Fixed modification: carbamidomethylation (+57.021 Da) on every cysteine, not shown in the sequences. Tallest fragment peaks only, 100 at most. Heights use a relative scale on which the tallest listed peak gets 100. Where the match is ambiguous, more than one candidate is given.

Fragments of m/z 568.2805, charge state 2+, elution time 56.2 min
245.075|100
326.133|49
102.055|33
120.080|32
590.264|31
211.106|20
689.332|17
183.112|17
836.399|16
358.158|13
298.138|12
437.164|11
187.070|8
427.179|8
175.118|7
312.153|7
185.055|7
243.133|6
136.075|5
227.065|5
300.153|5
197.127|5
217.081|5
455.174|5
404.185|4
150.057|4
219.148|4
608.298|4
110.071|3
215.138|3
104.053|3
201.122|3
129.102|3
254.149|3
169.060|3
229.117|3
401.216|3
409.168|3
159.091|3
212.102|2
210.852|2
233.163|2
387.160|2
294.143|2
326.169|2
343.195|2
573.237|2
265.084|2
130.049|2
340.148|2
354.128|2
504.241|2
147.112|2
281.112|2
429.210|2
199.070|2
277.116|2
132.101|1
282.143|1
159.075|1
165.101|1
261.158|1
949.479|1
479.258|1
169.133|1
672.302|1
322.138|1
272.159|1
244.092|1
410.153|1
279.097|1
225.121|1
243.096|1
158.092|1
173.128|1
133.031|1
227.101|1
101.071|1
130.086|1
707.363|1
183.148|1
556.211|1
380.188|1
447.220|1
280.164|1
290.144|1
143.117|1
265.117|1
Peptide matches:
1. EGLFVWNDR (confidence 0.99)
Molecular formula: C52H74N14O15 | Measured neutral mass: 1134.546 Da | Order not shown by the fragments: E1-G2
Ions assigned: [(102.055, "a1"), (120.080, "F immonium"), (158.092, "y1-NH3"), (159.075, "a2"), (159.091, "W immonium"), (169.060, "b2-H2O"), (175.118, "y1"), (187.070, "b2"), (272.159, "a3"), (282.143, "b3-H2O"), (290.144, "y2"), (300.153, "b3"), (387.160, "y3-NH3"), (404.185, "y3"), (429.210, "b4-H2O"), (447.220, "b4"), (573.237, "y4-NH3"), (590.264, "y4"), (672.302, "y5-NH3"), (689.332, "y5"), (836.399, "y6"), (949.479, "y7")]

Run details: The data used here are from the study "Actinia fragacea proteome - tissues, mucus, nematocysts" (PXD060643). Material from Actinia fragacea was analysed. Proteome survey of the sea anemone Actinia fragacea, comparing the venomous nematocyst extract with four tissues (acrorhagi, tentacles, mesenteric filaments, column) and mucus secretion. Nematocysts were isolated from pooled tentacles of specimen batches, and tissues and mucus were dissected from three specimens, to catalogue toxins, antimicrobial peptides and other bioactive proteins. Digestion: trypsin. Spectrometer: Q Exactive HF.